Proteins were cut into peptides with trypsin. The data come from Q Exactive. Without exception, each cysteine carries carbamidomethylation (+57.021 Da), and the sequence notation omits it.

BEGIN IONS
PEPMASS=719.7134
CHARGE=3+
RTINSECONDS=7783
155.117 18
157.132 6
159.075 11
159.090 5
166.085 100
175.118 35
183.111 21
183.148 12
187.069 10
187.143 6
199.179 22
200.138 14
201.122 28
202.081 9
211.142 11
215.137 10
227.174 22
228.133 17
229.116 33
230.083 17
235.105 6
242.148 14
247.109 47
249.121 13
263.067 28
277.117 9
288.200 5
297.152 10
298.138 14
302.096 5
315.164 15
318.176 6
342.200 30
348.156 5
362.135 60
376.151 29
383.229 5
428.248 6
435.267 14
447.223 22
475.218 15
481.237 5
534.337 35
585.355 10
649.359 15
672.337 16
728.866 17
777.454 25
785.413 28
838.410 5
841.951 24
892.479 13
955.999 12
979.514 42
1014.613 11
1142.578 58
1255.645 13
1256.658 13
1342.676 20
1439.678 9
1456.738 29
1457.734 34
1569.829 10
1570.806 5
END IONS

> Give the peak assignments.
y1 at 175.118, y2 at 288.200, y3 at 435.267, y4 at 534.337, y5 at 649.359, y6 at 777.454, y7 at 892.479, y8 at 979.514, y9 at 1142.578, y10 at 1255.645, y11 at 1342.676, y12 at 1456.738, y12²⁺ at 728.866, y13 at 1569.829, y13²⁺ at 785.413, y14²⁺ at 841.951, y16²⁺ at 955.999, b2 at 247.109, b3 at 362.135, b4 at 475.218, b2-CH4SO at 183.111, b3-CH4SO at 298.138, a4 at 447.223, II-CO internal at 199.179, IN-CO internal at 200.138, SL internal at 201.122, NS internal at 202.081, II internal at 227.174, IN internal at 228.133, DI internal at 229.116, M[+15.9949]D internal at 263.067, INS-H2O internal at 297.152, INS internal at 315.164, DII internal at 342.200, M[+15.9949]DI internal at 376.151, IINS internal at 428.248, y10 iso1 at 1256.658, y12 iso1 at 1457.734

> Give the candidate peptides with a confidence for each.
VM[+15.9949]DIIINSLYSDKDVFLR
Assignment confidence: high

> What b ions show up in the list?
b2, b3 and b4.

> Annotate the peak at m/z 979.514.
The ion y8 accounts for m/z 979.514: the last 8 residues (SDKDVFLR), charge 1+.

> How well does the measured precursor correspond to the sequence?
Expected m/z 719.7135; deviation -0.2 ppm.